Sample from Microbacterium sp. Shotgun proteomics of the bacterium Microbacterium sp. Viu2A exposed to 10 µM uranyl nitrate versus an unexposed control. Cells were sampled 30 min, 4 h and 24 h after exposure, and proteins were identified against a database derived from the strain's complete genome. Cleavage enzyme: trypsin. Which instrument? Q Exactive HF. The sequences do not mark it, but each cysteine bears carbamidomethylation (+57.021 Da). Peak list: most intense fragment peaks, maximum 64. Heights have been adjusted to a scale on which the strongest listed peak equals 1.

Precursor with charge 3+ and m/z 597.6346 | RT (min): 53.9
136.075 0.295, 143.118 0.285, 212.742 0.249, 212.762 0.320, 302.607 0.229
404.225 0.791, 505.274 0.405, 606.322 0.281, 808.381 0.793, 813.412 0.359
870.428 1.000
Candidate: EVRADLEGLDSTTASAR (prob. 0.90)
Molecular formula: C72H123N23O30
Calculated monoisotopic mass: 1789.8806 Da
Error: +0.8 ppm
Cleavages seen: 6 of 16
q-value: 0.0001
Measured neutral mass: 1789.882 Da
Peak annotations: 404.225 [y(4)], 505.274 [y(5) +T], 606.322 [y(6) +T], 808.381 [y(8) +DS], 813.412 [b(7)], 870.428 [b(8) +G]